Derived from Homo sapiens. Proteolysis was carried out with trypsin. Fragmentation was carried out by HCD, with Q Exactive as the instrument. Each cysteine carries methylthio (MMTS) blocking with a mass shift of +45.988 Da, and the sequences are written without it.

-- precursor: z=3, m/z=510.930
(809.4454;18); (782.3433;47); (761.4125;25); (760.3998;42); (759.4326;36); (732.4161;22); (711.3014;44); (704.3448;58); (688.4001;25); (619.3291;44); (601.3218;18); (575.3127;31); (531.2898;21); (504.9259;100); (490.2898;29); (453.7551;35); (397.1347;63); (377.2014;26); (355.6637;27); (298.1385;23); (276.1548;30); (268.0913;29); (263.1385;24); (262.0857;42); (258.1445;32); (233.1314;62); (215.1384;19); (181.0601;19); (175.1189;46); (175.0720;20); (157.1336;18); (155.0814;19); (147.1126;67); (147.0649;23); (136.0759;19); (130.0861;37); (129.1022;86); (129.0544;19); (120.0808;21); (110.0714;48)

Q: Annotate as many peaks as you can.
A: 147.11 = y1 +K, 276.15 = y2 +E, 377.20 = y3 +T, 490.29 = y4 +L, 619.33 = y5 +E, 732.42 = y6 +L, 129.10 = y1-H2O, 130.09 = y1-NH3, 258.14 = y2-H2O, 601.32 = y5-H2O, 711.30 = b6-NH3, 355.66 = b6-H2O^2, 782.34 = b7-NH3, 504.93 = p-H2O^3

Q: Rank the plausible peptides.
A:
1. QAQREDALELTEK (prob. 99%)

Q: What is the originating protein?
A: Nucleolar protein 14 (NOP14, P78316), residues 208 to 220.

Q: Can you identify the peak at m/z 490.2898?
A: m/z 490.2898 is labelled y4, which refers to the last 4 residues (LTEK), charge 1+.